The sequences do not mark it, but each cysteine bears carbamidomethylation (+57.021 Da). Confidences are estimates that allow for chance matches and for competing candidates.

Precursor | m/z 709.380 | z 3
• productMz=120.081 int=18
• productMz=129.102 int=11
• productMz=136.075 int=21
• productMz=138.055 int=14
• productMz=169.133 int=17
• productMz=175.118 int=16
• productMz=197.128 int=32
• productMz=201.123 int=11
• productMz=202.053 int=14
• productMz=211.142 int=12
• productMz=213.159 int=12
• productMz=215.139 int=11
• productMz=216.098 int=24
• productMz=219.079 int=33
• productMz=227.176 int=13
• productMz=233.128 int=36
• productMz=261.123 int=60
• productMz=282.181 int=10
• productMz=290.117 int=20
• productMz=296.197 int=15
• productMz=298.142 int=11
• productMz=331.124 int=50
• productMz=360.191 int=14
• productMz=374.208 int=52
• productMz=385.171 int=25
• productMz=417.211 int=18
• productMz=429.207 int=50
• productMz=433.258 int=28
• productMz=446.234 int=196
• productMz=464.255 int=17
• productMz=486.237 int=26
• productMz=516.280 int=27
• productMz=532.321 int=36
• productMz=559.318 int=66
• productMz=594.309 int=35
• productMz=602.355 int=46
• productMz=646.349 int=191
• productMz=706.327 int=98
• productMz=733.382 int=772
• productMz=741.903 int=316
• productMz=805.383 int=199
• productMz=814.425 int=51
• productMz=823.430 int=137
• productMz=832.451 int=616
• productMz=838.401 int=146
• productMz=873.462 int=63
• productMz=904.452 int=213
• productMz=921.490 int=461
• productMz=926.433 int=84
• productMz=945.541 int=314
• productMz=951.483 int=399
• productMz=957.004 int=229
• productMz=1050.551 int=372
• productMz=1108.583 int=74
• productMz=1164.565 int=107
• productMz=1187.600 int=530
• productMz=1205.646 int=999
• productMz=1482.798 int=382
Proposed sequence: TNDVTLPVVHVIEFAAGTSR (90%)
Monoisotopic mass: 2125.1168 Da
Backbone bonds with an ion: 8 of 19
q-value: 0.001
Protein match: 4-hydroxy-3-methylbut-2-en-1-yl diphosphate synthase (ferredoxin), chloroplastic (PPAR00522_LOCUS323, A0A7S0ULX5)
Position in protein: 530-549
Stretches of unproven order: T1-N2, V4-L6, P7-V9, E13-S19
Labelled peaks: 1187.600 -> y11, 951.483 -> y9, 1482.798 -> y14, 1050.551 -> y10, 741.903 -> y14 2+, 838.401 -> y8, 873.462 -> b17-H2O 2+, 331.124 -> b3, 532.321 -> PVVHV internal, 594.309 -> y11 2+, 197.128 -> PV internal, 216.098 -> b2, 120.081 -> imm(F), 169.133 -> PV-CO internal, 175.118 -> y1, 296.197 -> PVV internal, 213.159 -> VI internal, 211.142 -> LP internal, 201.123 -> VT internal, 215.139 -> TL internal

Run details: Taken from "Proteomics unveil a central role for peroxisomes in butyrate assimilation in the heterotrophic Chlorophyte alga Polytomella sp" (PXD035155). The origin of the sample is Polytomella sp. SAG 198.80. Recorded for this sample: strain: SAG 198.80; material: cells; medium: HBP medium with butyrate (1 gC/L); time: exponential growth phase. Digestion of the proteins employed trypsin. What were the spectra measured on? Q Exactive HF.